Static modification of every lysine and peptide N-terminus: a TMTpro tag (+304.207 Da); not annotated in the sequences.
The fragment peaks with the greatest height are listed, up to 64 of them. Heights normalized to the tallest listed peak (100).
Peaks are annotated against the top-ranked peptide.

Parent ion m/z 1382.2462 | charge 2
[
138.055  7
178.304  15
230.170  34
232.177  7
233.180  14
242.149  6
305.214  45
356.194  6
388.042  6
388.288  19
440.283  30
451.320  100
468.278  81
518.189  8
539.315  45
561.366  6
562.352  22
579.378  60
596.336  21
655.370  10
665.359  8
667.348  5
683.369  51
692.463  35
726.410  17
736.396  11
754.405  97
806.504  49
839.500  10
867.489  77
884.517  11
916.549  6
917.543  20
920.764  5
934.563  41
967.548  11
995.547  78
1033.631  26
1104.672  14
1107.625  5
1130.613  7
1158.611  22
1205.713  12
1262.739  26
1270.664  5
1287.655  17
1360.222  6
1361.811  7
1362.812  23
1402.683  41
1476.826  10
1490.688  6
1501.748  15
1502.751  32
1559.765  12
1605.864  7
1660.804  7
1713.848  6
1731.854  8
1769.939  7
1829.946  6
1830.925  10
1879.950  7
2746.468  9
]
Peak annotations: internal-LQ = 242.149; intact tag = 305.214; internal-QNL = 356.194; a(1) = 440.283; y(1) = 451.320; b(1) = 468.278; b(2) = 539.315; y(2)-H2O = 561.366; y(2)-NH3 = 562.352; y(2) = 579.378; b(3) = 596.336; a(4) = 655.370; b(4)-H2O = 665.359; b(4) = 683.369; y(3) = 692.463; a(5) = 726.410; b(5)-H2O = 736.396; b(5) = 754.405; y(4) = 806.504; a(6) = 839.500; b(6) = 867.489; y(5)-NH3 = 917.543; y(5) = 934.563; a(7) = 967.548; b(7) = 995.547; y(6) = 1033.631; y(7) = 1104.672; a(8) = 1130.613; b(8) = 1158.611; y(8) = 1205.713; y(9) = 1262.739; b(9) = 1287.655; y(10) = 1361.811; b(10) = 1402.683; y(11) = 1476.826; b(11) = 1501.748; y(12) = 1605.864
Putative peptide: YAGSALQYEDVGTAVQNLQK
ID confidence: 99%
Alternatives: n/a
PTMs: only the fixed ones
Elemental formula: C110[13C]14H197N27[15N]4O39
Calculated mass: 2762.4736 Da
Precursor error: +1.5 ppm
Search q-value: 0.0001
Source protein: Vacuolar protein sorting-associated protein VTA1 homolog (Vta1, Q9CR26)
Precursor neutral mass: 2762.478 Da
Order not shown by the fragments: none

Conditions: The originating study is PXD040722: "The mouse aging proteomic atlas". In terms of species, the sample is from Mus musculus. The sample: strain: C57BL/6J; genotype: wild type; mixed in run: ages 6, 15, 24 and 30 months. The peptides come from proteins digested with trypsin. Acquisition was done on Orbitrap Fusion Lumos.